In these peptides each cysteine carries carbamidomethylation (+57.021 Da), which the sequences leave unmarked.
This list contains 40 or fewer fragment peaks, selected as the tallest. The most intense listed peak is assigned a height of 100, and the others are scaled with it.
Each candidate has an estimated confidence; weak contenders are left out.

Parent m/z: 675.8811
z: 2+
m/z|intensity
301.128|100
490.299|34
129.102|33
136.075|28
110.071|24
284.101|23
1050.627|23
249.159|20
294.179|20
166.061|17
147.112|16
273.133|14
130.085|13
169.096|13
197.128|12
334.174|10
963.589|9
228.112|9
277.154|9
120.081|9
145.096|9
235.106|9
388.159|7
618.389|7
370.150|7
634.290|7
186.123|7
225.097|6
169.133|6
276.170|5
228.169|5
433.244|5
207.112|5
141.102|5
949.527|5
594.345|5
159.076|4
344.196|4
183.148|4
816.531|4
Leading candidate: YHSFVVKPVFK
P(correct): 0.99
Calculated mass: 1349.7496 Da; Bonds covered: 9 of 10; Neutral mass: 1349.748 Da; Order not fixed by the main ion series: P8-V9
Explained peaks: immonium H at 110.07; immonium F at 120.08; y1-H2O at 129.10; y1-NH3 at 130.09; immonium Y at 136.08; y1 at 147.11; int PV-CO at 169.13; int PV at 197.13; int SF-CO at 207.11; int HS at 225.10; int VK at 228.17; int SF at 235.11; a2 at 273.13; y2-H2O at 276.17; y2-NH3 at 277.15; y2 at 294.18; b2 at 301.13; int SFV at 334.17; int PVF at 344.20; b3-H2O at 370.15; b3 at 388.16; int SFVV at 433.24; y4 at 490.30; y10++ at 594.35; y5 at 618.39; b5 at 634.29; y7 at 816.53; y8 at 963.59; y9 at 1050.63

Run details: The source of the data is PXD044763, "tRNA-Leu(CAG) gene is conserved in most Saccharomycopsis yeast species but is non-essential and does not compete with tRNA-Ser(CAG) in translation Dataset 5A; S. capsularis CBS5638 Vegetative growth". Sample: Saccharomycopsis capsularis. Conditions of this sample: strain: CBS5638; material: cells; time: 3 days (vegetative growth); medium: YPD agar. Protease for the digest: trypsin. These spectra were measured on Q Exactive. Multiply charged fragments may be listed at their singly charged m/z, since the data were charge-deconvoluted.